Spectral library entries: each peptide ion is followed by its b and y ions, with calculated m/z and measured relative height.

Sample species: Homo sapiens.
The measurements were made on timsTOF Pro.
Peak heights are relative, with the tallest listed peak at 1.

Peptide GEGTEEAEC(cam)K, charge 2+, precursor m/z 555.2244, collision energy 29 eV
345.140;1.00 b4+
636.266;0.43 y5+
765.308;0.52 y6+
866.356;0.52 y7+
923.378;0.92 y8+

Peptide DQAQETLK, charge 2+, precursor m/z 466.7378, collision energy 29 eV
244.093;1.00 b2+
361.245;0.39 y3+
443.188;0.40 b4+
490.287;0.44 y4+
618.346;0.28 y5+
689.383;0.58 y6+

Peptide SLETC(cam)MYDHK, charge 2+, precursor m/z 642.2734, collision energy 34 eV
330.166;0.73 b3+
399.199;0.30 y3+
562.262;0.38 y4+
693.302;0.40 y5+
853.333;1.00 y6+
954.381;0.91 y7+
1083.423;0.25 y8+

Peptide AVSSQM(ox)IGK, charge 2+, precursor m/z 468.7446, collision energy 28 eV
258.145;0.40 b3+
317.218;0.82 y3+
464.254;0.43 y4+
592.312;0.69 y5+
679.344;1.00 y6+
766.376;0.88 y7+
865.445;0.80 y8+

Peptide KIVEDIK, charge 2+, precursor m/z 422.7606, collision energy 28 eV
470.297;1.00 b4+
504.266;0.26 y4+
585.324;0.68 b5+
603.335;0.70 y5+
716.419;0.73 y6+

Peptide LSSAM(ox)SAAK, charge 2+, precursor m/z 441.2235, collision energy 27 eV
289.187;1.00 y3+
376.219;0.35 y4+
523.254;0.22 y5+
594.292;0.32 y6+
681.324;0.86 y7+
768.356;0.62 y8+